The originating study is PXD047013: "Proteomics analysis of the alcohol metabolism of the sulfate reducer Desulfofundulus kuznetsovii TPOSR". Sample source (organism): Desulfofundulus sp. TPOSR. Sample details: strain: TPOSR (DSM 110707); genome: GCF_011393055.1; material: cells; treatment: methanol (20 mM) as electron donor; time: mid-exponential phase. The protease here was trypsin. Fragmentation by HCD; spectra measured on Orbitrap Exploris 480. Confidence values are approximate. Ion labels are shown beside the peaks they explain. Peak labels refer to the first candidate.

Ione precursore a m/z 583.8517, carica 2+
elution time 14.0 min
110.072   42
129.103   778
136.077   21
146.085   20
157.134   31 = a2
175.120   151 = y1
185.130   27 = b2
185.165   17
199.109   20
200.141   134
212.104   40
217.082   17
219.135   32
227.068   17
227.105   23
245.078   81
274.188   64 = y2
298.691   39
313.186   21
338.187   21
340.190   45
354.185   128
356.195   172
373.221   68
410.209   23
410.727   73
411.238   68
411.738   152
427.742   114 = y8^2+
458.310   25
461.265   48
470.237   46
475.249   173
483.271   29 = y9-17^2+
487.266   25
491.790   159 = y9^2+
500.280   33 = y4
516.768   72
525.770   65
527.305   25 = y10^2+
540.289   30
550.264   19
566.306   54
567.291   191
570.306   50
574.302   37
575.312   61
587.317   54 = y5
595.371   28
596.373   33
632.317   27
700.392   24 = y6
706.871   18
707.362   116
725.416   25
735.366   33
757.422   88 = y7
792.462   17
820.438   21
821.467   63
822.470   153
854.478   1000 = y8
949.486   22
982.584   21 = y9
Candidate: LAKPGLSPEVR
Probability correct: 0.99
Modified residues: none; Chemical formula: C52H91N15O15; Monoisotopic mass: 1165.6819 Da; Cleavages seen: 9 of 10; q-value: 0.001; Peptide ends: one end was not made by the enzyme